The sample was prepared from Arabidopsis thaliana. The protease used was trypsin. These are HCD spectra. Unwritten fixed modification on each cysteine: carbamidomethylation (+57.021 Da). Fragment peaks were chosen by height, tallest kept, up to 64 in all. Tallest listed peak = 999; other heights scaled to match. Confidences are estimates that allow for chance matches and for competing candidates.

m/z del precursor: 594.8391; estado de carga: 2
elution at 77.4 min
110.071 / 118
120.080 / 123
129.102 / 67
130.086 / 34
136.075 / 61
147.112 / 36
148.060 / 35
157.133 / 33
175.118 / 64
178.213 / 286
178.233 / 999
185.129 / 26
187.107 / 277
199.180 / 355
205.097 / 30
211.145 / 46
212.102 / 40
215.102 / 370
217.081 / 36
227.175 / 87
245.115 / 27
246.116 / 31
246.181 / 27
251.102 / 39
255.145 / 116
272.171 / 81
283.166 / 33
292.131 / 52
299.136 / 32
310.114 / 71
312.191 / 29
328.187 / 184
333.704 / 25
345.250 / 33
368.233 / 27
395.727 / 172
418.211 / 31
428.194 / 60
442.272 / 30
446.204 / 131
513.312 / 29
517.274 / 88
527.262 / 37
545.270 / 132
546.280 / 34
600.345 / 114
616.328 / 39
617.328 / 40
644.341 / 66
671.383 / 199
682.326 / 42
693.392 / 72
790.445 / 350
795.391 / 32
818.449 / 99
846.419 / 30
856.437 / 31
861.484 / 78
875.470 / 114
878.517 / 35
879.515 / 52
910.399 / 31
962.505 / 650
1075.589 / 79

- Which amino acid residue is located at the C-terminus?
  Arginine, i.e. R.

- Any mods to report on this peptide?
  Nope.

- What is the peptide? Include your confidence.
  ILSGFASAGLPR
How sure: 99%

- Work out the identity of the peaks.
  175.118,y1 +R
272.171,y2 +P
442.272,y4 +GL
513.312,y5 +A
600.345,y6 +S
671.383,y7 +A
818.449,y8 +F
875.470,y9 +G
962.505,y10 +S
1075.589,y11 +L
227.175,b2 +IL
255.145,y2-NH3
368.233,y3-NH3
199.180,a2
292.131,int(SGF)
120.080,imm(F)

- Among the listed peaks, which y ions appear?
  y1, y2, y4, y5, y6, y7, y8, y9, y10 and y11.

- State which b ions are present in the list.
  b2.

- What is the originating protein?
  Transcription factor GTE4 (GTE4, Q9LNC4), residues 329 to 340; the same sequence is also encoded elsewhere (other genes: 1).